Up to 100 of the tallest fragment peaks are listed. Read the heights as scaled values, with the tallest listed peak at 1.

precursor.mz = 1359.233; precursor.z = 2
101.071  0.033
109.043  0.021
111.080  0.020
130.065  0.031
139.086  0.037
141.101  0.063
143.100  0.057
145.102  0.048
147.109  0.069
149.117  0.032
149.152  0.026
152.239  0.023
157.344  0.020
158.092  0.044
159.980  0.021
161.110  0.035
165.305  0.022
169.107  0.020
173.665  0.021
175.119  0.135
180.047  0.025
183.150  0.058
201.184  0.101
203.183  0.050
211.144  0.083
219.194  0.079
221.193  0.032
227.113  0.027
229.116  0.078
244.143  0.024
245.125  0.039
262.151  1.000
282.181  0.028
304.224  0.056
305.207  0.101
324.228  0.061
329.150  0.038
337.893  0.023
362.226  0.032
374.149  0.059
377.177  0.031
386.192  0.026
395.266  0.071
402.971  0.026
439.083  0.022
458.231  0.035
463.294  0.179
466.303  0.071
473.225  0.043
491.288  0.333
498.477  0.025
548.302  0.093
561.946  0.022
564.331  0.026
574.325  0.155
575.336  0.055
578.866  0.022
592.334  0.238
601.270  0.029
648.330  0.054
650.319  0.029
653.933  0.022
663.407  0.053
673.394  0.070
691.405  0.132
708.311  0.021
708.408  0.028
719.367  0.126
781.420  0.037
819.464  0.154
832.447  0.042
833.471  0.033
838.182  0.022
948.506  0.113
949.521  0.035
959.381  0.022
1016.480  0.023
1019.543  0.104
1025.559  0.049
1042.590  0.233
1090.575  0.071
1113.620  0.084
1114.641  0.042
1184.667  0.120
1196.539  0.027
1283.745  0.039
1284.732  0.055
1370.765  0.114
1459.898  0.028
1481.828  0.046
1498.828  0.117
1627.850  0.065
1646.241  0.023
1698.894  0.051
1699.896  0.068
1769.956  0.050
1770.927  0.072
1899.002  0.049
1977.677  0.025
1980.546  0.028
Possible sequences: {"[iTRAQ8plex]-WTVQEAAEQSVAAPLIAASLDSR": "99%"}
Chemical formula: C112[13C]7H193N32[15N]O39
Calculated monoisotopic mass: 2716.4339 Da
Intensity explained: 69%
Protein match: 6-phosphogluconate dehydrogenase, decarboxylating (PTTT1_LOCUS53781, A0A8J9TGI3)
Location: 62-84
Organism: Phaeodactylum tricornutum
Measured neutral mass: 2716.451 Da
Ion assignments:
175.12 → y1
262.15 → y2
377.18 → y3
648.33 → y6
719.37 → y7
832.45 → y8
1042.59 → y10
1113.62 → y11
1184.67 → y12
1283.75 → y13
1370.77 → y14
1498.83 → y15
1627.85 → y16
1698.89 → y17
1769.96 → y18
1899.00 → y19
491.29 → b1
592.33 → b2
691.41 → b3
819.46 → b4
948.51 → b5
1019.54 → b6
1090.58 → b7
158.09 → y1-NH3
244.14 → y2-H2O
245.13 → y2-NH3
1025.56 → y10-NH3
548.30 → y11-H2O 2+
574.33 → b2-H2O
673.39 → b3-H2O
463.29 → a1
663.41 → a3
183.15 → int PL-CO
211.14 → int PL
229.12 → int LD
282.18 → int APL
324.23 → int PLI
395.27 → int APLI
466.30 → int PLIAA
101.07 → Q immonium
1699.90 → y17 M+1

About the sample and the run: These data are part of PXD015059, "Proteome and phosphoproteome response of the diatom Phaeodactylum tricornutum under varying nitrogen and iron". Species: Phaeodactylum tricornutum. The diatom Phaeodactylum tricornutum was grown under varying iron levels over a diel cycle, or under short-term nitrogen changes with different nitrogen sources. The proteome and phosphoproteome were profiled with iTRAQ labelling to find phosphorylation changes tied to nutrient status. Sample details: material: cells. The protease here was trypsin. MS instrument: LTQ Orbitrap Velos.